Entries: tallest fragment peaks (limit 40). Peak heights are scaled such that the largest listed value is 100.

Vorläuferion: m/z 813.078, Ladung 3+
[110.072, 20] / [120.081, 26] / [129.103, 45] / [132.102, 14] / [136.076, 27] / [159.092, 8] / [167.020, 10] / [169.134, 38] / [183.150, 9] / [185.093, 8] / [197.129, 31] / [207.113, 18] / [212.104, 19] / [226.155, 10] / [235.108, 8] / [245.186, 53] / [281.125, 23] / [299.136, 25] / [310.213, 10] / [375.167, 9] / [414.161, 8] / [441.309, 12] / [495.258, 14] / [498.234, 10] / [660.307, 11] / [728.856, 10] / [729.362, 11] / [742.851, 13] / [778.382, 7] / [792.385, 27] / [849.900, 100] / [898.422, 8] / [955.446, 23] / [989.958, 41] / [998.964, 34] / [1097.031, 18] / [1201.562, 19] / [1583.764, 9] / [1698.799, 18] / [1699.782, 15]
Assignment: AYSALGSHREEPWVDPNSPVLL
Confidence: 0.90
PTMs: none; Monoisotopic mass: 2436.2074 Da; Bond coverage: 10 of 21
Peak labels:
  849.90 b15^2
  245.19 y2
  989.96 b18-H2O^2
  169.13 internal PV-CO
  998.96 b18^2
  197.13 internal PV
  136.08 immonium Y
  792.39 b14^2
  299.14 internal PNS
  955.45 b17^2
  281.13 internal PNS-H2O
  110.07 immonium H
  212.10 internal PN
  1201.56 b11
  1097.03 b20^2
  207.11 a2
  1698.80 b15
  495.26 internal PNSPV
  132.10 y1
  742.85 b13^2
  441.31 y4
  310.21 internal PVL
  498.23 internal PWVD
  375.17 b4-H2O
  1583.76 b14
  159.09 immonium W
  898.42 b16^2
  235.11 b2
  414.16 internal DPNS
  185.09 internal SP

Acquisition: Organisms in this study: Escherichia coli and Homo sapiens. Experimental condition: strain: A549; material: cells. These are peptides measured without any protease digest. Instrument = Orbitrap Exploris 480; fragmentation = HCD.